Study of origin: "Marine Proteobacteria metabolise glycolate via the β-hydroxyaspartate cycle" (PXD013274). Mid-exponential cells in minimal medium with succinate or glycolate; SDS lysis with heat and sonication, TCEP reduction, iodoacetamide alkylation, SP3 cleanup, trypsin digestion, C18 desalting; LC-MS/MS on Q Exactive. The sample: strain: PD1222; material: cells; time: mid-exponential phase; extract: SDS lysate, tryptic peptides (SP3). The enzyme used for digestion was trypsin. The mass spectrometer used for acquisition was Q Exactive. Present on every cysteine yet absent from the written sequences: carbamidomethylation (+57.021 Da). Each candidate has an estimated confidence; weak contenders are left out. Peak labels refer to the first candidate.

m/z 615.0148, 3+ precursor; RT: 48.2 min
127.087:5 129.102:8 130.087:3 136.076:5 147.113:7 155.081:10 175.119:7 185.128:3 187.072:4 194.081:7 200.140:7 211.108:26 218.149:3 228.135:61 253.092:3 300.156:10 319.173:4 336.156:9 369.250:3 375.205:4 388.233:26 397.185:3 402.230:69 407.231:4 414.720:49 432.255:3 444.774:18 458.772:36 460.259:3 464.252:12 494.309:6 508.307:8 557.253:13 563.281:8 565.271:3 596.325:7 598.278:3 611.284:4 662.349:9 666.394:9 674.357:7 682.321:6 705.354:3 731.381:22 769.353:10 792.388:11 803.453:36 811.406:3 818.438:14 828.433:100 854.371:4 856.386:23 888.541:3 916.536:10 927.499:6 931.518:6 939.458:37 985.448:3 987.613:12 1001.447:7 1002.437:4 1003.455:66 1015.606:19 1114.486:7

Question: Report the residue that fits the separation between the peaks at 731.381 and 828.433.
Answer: The step is 97.052; proline (P) has residue mass 97.053 and matches it.

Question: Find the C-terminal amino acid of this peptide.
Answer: Arginine, i.e. R.

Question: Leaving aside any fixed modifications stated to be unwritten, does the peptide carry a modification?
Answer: No.

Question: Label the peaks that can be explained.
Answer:
y1 +R 175.119
y3 +SG 319.173
y4 +I 432.255
y7 +GGQ 674.357
y8 +G 731.381
y9 +P 828.433
y9(2+) 414.720
y10 +V 927.499
y10(2+) 464.252
b6 666.394
b7 +H 803.453
b7(2+) 402.230
b8 +L 916.536
b8(2+) 458.772
b9 +V 1015.606
b9(2+) 508.307
y9-NH3 811.406
a8 888.541
a9 987.613
internal PG-CO 127.087
internal PG 155.081
internal PGGGQ 397.185

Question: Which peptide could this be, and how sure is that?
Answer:
- LGIRPEHLVPGGGQISGR [almost certain]
Apparently also in the isolation window: VQFSSAM(+15.99)GPYK (2+, m/z 615.80): y1 147.113, b2 228.135, b3 375.205, y3 407.231, y5 611.284, y6 682.321, y7 769.353, y8 856.386, y9 1003.455